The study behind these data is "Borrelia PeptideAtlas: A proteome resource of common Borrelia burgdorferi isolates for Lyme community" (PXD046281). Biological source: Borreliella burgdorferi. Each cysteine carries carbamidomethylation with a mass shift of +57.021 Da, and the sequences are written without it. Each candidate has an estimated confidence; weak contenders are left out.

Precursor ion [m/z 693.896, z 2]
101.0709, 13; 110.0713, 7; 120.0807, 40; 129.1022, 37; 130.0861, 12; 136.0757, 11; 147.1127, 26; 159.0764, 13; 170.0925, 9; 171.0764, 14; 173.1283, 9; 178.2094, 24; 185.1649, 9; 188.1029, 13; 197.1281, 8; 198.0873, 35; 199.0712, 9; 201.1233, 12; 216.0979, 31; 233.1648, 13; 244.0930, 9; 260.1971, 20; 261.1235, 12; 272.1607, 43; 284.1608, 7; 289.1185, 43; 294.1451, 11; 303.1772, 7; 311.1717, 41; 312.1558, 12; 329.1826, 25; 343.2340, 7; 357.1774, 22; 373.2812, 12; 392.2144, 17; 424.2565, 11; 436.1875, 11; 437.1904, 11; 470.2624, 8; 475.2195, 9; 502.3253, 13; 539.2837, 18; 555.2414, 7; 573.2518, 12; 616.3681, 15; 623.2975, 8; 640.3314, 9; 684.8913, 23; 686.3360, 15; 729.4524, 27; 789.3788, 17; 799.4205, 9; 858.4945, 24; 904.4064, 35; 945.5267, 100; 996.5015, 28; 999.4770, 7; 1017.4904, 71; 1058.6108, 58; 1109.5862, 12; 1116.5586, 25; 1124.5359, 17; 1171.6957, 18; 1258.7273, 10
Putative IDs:
1. QSILSELNQ(deam)LLK, 0.75
2. QSILSELN(deam)QLLK, 0.20
Precursor neutral mass: 1385.777 Da
Interpreted peaks, assuming the first:
y8 945.5267
y9 1058.6108
b3-H2O 311.1717
y1-H2O 129.1022
b2-H2O 198.0873
b2 216.0979
b9-H2O 996.5015
y6 729.4524
y1 147.1127
b3 329.1826
y7 858.4945
parent-H2O++ 684.8913
internal ELN 357.1774
y2 260.1971
y10 1171.6957
y5 616.3681
a2 188.1029
y4 502.3253
a1 101.0709
y1-NH3 130.0861
internal SI 201.1233
y3 373.2812
b3-NH3 312.1558
b10-H2O 1109.5862
b4-H2O 424.2565
y11 1258.7273
b2-NH3 199.0712
b6-H2O 640.3314
internal SI-CO 173.1283
internal NQ(deam) 244.0930
internal LNQ(deam)L 470.2624